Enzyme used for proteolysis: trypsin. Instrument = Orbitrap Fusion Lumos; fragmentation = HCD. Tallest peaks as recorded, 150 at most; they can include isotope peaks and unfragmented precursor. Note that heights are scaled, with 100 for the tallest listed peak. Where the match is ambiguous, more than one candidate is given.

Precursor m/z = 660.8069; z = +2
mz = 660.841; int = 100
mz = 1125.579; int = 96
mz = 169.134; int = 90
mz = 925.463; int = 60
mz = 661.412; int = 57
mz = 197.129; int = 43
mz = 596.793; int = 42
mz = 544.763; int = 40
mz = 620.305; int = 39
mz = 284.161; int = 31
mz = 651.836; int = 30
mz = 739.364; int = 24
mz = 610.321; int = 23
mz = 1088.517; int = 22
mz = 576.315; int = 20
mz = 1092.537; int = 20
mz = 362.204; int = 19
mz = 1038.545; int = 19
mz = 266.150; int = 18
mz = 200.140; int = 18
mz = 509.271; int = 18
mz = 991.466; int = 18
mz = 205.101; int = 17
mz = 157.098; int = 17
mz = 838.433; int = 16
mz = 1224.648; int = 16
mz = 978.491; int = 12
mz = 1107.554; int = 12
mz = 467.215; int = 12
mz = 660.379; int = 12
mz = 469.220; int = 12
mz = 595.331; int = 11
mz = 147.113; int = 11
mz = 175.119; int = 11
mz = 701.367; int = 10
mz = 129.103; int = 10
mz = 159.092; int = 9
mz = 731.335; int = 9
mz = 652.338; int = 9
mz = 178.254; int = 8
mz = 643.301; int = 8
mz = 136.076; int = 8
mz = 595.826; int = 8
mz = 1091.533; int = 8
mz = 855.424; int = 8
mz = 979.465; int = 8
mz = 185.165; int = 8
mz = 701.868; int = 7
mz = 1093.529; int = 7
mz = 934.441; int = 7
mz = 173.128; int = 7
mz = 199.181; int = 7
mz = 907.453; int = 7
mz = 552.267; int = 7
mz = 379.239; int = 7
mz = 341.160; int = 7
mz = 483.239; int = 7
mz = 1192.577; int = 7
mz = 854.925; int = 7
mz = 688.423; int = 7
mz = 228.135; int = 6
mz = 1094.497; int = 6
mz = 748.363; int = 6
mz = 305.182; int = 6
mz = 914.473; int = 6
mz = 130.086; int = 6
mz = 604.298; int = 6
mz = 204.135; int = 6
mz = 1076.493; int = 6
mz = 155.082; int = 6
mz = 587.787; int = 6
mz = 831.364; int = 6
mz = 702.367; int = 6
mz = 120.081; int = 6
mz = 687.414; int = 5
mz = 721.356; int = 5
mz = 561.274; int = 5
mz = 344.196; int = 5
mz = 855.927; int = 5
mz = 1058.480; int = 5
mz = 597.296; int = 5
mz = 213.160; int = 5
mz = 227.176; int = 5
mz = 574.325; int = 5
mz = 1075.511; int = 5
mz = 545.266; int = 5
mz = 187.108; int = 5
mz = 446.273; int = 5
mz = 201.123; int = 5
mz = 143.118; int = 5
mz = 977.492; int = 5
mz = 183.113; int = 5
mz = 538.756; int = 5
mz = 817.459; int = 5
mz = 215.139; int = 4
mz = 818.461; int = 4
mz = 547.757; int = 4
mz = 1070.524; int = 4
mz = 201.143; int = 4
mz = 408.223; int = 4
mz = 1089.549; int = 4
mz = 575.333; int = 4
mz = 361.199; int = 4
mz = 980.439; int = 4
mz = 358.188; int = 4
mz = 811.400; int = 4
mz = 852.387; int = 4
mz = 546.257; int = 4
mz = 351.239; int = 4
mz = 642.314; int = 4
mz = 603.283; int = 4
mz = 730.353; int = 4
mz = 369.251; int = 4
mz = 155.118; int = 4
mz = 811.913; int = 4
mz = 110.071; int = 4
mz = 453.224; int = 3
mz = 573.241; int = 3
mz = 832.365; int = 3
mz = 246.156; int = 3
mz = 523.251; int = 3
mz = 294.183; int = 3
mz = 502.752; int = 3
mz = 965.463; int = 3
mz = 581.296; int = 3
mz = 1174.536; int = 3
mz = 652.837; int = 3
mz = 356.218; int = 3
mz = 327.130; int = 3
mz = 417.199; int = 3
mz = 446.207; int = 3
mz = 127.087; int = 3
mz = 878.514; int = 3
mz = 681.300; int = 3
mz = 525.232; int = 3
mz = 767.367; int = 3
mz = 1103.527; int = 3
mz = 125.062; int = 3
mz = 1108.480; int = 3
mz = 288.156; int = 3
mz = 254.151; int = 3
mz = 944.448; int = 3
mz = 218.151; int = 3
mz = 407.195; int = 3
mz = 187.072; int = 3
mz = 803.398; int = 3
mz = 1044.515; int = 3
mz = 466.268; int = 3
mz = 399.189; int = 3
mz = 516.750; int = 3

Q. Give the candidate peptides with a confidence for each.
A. TMPGWQPDNFK, probability 0.99

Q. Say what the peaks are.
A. 120.081 -> F immonium, 129.103 -> y1-H2O, 130.086 -> y1-NH3, 147.113 -> y1, 159.092 -> W immonium, 205.101 -> a2, 294.183 -> y2, 408.223 -> y3, 523.251 -> y4, 544.763 -> y9 2+, 545.266 -> y9 2+ isotope, 603.283 -> y5-NH3, 620.305 -> y5, 730.353 -> y6-H2O, 731.335 -> y6-NH3, 748.363 -> y6, 934.441 -> y7, 991.466 -> y8, 1088.517 -> y9

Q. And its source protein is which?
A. Penicillin-binding protein 1A (Moth_1710, Q2RHS7), residues 42 to 52; the same sequence is also encoded elsewhere (other genes: 1).